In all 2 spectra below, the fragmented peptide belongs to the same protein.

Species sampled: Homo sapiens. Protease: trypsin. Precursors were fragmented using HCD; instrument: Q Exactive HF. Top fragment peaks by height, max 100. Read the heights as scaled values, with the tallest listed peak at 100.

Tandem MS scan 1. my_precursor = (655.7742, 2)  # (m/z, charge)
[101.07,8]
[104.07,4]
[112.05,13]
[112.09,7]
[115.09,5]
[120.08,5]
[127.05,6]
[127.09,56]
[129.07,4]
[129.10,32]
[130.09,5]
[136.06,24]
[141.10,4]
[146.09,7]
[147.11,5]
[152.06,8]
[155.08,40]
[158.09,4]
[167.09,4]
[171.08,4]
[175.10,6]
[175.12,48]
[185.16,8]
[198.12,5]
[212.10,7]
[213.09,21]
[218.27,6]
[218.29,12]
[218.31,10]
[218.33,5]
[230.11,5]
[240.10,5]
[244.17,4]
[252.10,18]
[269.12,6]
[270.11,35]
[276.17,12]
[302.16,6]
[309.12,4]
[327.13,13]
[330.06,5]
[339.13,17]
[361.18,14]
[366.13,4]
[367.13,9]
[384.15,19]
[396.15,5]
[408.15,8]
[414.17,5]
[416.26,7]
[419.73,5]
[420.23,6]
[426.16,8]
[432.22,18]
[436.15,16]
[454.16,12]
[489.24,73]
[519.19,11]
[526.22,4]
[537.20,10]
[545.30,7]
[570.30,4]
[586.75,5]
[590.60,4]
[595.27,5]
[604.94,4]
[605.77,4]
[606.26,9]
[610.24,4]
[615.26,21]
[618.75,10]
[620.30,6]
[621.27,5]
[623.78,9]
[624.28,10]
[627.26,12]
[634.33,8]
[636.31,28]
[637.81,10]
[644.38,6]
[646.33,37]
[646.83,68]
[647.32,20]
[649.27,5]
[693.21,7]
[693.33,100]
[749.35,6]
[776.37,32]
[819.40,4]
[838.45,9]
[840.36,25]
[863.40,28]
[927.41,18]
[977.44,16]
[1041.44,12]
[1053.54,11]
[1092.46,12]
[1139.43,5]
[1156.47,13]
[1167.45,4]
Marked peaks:
m/z 175.12: y1 +R
m/z 361.18: y2 +E(cam)
m/z 432.22: y3 +A
m/z 489.24: y4 +G
m/z 636.31: y5 +F
m/z 693.33: y6 +G
m/z 840.36: y7 +M(ox)
m/z 927.41: y8 +S
m/z 1041.44: y9 +N
m/z 1156.47: y10 +D
m/z 627.26: y11^2+ +P
m/z 155.08: b2 +GP
m/z 270.11: b3 +D
m/z 384.15: b4 +N
m/z 158.09: y1-17
m/z 776.37: y7-64
m/z 863.40: y8-64
m/z 977.44: y9-64
m/z 1092.46: y10-64
m/z 1139.43: y10-17
m/z 595.27: y11-64^2+
m/z 618.75: y11-17^2+
m/z 252.10: b3-18
m/z 367.13: b4-17
m/z 454.16: b5-17
m/z 127.09: a2
m/z 623.78: p-64^2+
m/z 101.07: int(GA-28)
m/z 129.07: int(GA)
m/z 213.09: int(PD)
m/z 327.13: int(PDN)
m/z 112.09: imm(R-17)
m/z 120.08: imm(F)
m/z 624.28: p-64^2+ 13C
Proposed peptide: GPDNSM(ox)GFGAE(cam)R
Conf.: good, 90%

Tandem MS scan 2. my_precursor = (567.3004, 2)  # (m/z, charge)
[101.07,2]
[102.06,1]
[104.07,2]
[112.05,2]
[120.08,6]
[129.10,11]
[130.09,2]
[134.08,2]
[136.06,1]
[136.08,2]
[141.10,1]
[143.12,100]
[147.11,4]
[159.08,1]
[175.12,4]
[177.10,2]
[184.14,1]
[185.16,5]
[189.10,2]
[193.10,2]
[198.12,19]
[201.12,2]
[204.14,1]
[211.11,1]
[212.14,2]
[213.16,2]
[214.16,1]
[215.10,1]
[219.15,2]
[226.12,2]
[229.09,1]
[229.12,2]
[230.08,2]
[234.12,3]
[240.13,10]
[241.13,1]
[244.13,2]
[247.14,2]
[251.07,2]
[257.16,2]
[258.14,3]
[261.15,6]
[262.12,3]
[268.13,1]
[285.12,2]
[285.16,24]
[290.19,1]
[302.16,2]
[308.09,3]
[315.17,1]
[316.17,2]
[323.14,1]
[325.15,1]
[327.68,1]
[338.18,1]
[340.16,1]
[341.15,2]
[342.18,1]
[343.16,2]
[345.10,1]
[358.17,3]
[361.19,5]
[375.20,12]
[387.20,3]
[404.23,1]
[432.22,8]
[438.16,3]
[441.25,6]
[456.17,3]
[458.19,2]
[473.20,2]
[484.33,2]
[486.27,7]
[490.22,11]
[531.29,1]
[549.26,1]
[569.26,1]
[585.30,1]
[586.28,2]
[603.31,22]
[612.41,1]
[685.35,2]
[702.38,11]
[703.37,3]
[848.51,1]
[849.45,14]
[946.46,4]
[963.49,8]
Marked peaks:
m/z 147.11: y1 +K
m/z 261.15: y2 +N
m/z 375.20: y3 +N
m/z 490.22: y4 +D
m/z 603.31: y5 +I
m/z 302.16: y5^2+
m/z 702.38: y6 +V
m/z 849.45: y7 +F
m/z 963.49: y8 +N
m/z 285.16: b2 +(cam)-IN
m/z 432.22: b3 +F
m/z 531.29: b4 +V
m/z 129.10: y1-18
m/z 130.09: y1-17
m/z 244.13: y2-17
m/z 358.17: y3-17
m/z 473.20: y4-17
m/z 585.30: y5-18
m/z 586.28: y5-17
m/z 685.35: y6-17
m/z 946.46: y8-17
m/z 268.13: b2-17
m/z 143.12: a1
m/z 257.16: a2
m/z 404.23: a3
m/z 185.16: int(VI-28)
m/z 201.12: int(ID-28)
m/z 213.16: int(VI)
m/z 219.15: int(FV-28)
m/z 229.09: int(NN)
m/z 229.12: int(ID)
m/z 230.08: int(DN)
m/z 234.12: int(NF-28)
m/z 247.14: int(FV)
m/z 262.12: int(NF)
m/z 343.16: int(IDN)
m/z 361.19: int(NFV)
m/z 120.08: imm(F)
Proposed peptide: (cam)-INFVIDNNK
Conf.: good, 85%
Alternative assignments: another sequence or form, speculative, 15%

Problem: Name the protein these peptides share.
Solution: Cold shock domain-containing protein E1 (CSDE1, O75534).

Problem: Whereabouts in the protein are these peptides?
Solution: INFVIDNNK (158-166), GPDNSMGFGAER (778-789).

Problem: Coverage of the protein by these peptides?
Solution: Coverage 3% (21/798 residues).